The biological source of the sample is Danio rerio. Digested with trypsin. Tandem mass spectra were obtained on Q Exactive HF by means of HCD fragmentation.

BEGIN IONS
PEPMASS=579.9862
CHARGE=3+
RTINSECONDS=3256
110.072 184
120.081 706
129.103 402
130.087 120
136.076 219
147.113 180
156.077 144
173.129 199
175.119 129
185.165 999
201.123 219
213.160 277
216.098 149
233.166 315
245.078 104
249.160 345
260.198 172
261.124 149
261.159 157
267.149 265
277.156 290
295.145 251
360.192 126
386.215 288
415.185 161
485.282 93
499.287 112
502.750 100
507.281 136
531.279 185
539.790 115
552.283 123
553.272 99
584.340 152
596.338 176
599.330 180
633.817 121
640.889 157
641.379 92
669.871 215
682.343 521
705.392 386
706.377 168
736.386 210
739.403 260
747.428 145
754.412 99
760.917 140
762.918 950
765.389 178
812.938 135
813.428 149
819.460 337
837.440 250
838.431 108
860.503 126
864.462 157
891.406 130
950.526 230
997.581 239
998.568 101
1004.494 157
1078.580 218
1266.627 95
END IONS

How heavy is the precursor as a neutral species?
1736.937 Da = 3 × (m/z − 1.00728).

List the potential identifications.
LSQAFLQLTHNVPNR
Posterior probability: 99%
Next best: none

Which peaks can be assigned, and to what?
175.12,y1
386.22,y3
485.28,y4
599.33,y5
736.39,y6
837.44,y7
950.53,y8
1078.58,y9
539.79,y9++
596.34,y10++
669.87,y11++
705.39,y12++
812.94,y14++
201.12,b2
531.28,y9-NH3++
760.92,y13-NH3++
173.13,a2
110.07,immonium H
120.08,immonium F

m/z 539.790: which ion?
m/z 539.790 is identified as y9++, representing the last 9 residues (QLTHNVPNR), charge 2+.